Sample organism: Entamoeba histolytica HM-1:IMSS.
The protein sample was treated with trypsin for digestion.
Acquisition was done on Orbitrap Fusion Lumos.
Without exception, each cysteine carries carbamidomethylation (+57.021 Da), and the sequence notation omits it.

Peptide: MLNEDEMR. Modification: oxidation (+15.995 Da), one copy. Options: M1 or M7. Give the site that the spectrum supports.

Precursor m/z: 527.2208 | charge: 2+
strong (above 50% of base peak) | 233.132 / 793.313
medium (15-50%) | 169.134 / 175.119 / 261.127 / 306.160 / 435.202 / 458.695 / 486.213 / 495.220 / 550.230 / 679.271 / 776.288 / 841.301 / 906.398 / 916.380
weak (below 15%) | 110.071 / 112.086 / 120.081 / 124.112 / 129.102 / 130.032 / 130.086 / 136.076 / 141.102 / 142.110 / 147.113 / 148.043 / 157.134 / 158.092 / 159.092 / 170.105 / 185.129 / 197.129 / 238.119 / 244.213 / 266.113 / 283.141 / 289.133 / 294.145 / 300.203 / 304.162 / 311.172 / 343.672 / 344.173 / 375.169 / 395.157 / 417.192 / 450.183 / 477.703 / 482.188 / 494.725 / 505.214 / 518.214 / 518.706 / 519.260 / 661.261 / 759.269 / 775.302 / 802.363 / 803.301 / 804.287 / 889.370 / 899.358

The modification lies on M1, hence M(ox)LNEDEMR. Placement on M1 fits y2 at 306.160, y5 at 679.271 and y6 at 793.313; placement on M7 does not.

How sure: very high
Interpreted peaks:
y1: 175.119
y2: 306.160
y3: 435.202
y4: 550.230
y5: 679.271
y6: 793.313
y7: 906.398
b2: 261.127
b3: 375.169
y1-NH3: 158.092
y2-NH3: 289.133
y3-H2O: 417.192
y5-H2O: 661.261
y6-H2O: 775.302
y6-NH3: 776.288
y7-NH3: 889.370
b2-CH4SO: 197.129
b3-CH4SO: 311.172
a2: 233.132
prec-CH4SO^2+: 495.220
prec-H2O^2+: 518.214
prec-NH3^2+: 518.706
immonium R-NH3: 112.086